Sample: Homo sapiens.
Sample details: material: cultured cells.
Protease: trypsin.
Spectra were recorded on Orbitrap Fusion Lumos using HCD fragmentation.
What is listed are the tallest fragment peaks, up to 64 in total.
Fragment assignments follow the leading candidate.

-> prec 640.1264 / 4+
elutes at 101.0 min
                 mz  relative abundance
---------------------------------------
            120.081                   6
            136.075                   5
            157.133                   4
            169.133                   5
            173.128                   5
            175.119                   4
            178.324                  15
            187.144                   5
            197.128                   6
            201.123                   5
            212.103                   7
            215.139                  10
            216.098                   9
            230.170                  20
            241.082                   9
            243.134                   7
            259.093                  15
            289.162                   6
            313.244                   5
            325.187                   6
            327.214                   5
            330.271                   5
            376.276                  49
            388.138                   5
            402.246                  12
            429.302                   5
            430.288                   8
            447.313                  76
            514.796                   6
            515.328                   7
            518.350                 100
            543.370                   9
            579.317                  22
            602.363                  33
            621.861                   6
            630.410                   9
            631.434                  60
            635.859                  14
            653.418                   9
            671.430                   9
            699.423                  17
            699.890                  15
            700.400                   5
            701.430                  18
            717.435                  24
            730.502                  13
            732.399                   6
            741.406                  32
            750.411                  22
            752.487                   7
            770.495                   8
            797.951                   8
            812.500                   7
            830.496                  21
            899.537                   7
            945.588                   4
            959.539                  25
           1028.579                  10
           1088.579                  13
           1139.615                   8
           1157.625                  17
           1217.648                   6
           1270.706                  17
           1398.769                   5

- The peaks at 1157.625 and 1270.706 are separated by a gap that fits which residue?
  Gap: 113.081 | Match: leucine or isoleucine (L/I) | Residue mass: 113.084

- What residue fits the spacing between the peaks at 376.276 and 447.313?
  The residue matching the gap of 71.037 is alanine (A), residue mass 71.037.

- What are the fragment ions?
  y1 = 376.28 | y2 = 447.31 | y3 = 518.35 | y4 = 631.43 | y5 = 730.50 | y7 = 945.59 | b2 = 243.13 | b4 = 671.43 | b5 = 770.50 | b6 = 899.54 | b7 = 1028.58 | b7^2+ = 514.80 | b8 = 1157.63 | b8^2+ = 579.32 | b9 = 1270.71 | b9^2+ = 635.86 | b10 = 1398.77 | b10^2+ = 699.89 | b11^2+ = 750.41 | y2-18 = 429.30 | y2-17 = 430.29 | b4-18 = 653.42 | b4-18^2+ = 327.21 | b5-18 = 752.49 | b8-18 = 1139.62 | b11-18^2+ = 741.41 | b12-18^2+ = 797.95 | a2 = 215.14 | internal LS-28 = 173.13 | internal LS = 201.12 | internal SQ = 216.10 | internal EE-18 = 241.08 | internal EE = 259.09 | internal EEE = 388.14 | tag ion = 230.17

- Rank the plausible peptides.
  ELAK[TMT6plex]VEEEIQTLSQVLAAK[TMT6plex] [99%]

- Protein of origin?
  Tumor protein D52 (TPD52, P55327), residues 82 to 100.

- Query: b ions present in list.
  b2, b4, b5, b6, b7, b8, b9, b10 and b11.

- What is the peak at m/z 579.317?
  m/z 579.317 = b8^2+; the first 8 residues (ELAKVEEE), charge 2+.